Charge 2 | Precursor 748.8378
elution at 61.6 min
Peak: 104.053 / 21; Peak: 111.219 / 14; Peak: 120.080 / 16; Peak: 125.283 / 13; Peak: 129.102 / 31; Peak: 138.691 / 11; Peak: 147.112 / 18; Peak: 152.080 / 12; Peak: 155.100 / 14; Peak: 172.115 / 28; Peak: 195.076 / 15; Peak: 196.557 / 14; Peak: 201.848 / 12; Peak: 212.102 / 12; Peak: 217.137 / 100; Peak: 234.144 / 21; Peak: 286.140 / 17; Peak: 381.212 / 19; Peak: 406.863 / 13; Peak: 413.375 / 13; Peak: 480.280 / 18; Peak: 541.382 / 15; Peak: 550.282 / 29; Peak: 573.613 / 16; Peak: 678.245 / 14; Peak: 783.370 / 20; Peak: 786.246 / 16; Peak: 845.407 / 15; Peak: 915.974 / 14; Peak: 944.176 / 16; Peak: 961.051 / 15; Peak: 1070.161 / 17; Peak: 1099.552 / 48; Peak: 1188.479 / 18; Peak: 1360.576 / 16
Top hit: NPESNTAGMDVFSK [high]
Chemical formula: C62H97N17O24S; Share of listed intensity explained: 27%; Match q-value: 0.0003; From protein: Chloride intracellular channel protein (CLIC1, A0A671WYM6); Protein positions: 101-114; Organism: Sparus aurata
Explained peaks:
Peak: 104.053 / 21 <imm M>; Peak: 111.219 / 14 <unknown>; Peak: 120.080 / 16 <imm F>; Peak: 125.283 / 13 <unknown>; Peak: 129.102 / 31 <y1-H2O+>; Peak: 138.691 / 11 <unknown>; Peak: 147.112 / 18 <y1+>; Peak: 152.080 / 12 <unknown>; Peak: 155.100 / 14 <unknown>; Peak: 172.115 / 28 <unknown>; Peak: 195.076 / 15 <b2-NH3+>; Peak: 196.557 / 14 <unknown>; Peak: 201.848 / 12 <unknown>; Peak: 212.102 / 12 <b2+>; Peak: 217.137 / 100 <unknown>; Peak: 234.144 / 21 <y2+>; Peak: 286.140 / 17 <unknown>; Peak: 381.212 / 19 <y3+>; Peak: 406.863 / 13 <unknown>; Peak: 413.375 / 13 <unknown>; Peak: 480.280 / 18 <y4+>; Peak: 541.382 / 15 <unknown>; Peak: 550.282 / 29 <unknown>; Peak: 573.613 / 16 <unknown>; Peak: 678.245 / 14 <unknown>; Peak: 783.370 / 20 <y7+>; Peak: 786.246 / 16 <unknown>; Peak: 845.407 / 15 <unknown>; Peak: 915.974 / 14 <unknown>; Peak: 944.176 / 16 <unknown>; Peak: 961.051 / 15 <unknown>; Peak: 1070.161 / 17 <unknown>; Peak: 1099.552 / 48 <unknown>; Peak: 1188.479 / 18 <unknown>; Peak: 1360.576 / 16 <unknown>

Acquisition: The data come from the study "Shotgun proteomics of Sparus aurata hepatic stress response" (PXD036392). The sample material stems from Sparus aurata. Liver proteins extracted in urea/thiourea/CHAPS, cleaned up, SP3 digestion with Trypsin/LysC; 500 ng peptides on nanoLC (50 cm C18 EASY-Spray) coupled to Q Exactive, positive-mode DDA top-10 HCD, label-free. Conditions of this sample: material: liver; trial: overcrowding; time: 54 days. Enzymatic digestion was performed using trypsin. MS instrument: Q Exactive.